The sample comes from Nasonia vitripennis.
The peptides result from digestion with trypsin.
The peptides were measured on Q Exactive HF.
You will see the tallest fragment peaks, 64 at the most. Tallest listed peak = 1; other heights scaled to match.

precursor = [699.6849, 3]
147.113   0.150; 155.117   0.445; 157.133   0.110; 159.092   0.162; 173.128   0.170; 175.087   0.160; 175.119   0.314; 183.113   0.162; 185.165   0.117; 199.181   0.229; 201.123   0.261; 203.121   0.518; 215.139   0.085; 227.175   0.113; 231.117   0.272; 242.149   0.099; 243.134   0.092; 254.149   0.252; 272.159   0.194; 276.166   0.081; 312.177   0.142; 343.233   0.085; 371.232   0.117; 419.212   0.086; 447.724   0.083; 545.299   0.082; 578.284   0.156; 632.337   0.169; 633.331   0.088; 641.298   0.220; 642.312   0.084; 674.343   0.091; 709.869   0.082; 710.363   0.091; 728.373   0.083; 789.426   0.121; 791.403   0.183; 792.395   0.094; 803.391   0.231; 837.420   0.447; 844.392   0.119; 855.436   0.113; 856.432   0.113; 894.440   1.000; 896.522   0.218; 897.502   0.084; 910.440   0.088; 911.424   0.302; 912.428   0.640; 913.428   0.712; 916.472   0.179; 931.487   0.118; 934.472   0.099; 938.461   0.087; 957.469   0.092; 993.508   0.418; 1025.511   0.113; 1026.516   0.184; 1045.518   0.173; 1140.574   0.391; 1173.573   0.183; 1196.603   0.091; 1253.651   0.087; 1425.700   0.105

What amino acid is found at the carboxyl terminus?
R (arginine).

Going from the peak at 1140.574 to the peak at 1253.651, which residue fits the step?
They sit 113.077 apart, and that matches leucine or isoleucine (L/I) (residue mass 113.084).

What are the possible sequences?
VMAGALEGDIFVGPVAEEHR 99%

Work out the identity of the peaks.
y1: 175.119
a2: 203.121
b2: 231.117
internal GAL: 242.149
internal VGP: 254.149
y2: 312.177
y7++: 419.212
y8++: 447.724
y5: 641.298
y7: 837.420
b9: 844.392
y8: 894.440
b10: 957.469
y9: 993.508
y10: 1140.574
y11: 1253.651
y13: 1425.700

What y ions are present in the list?
y1, y2, y5, y7, y8, y9, y10, y11 and y13.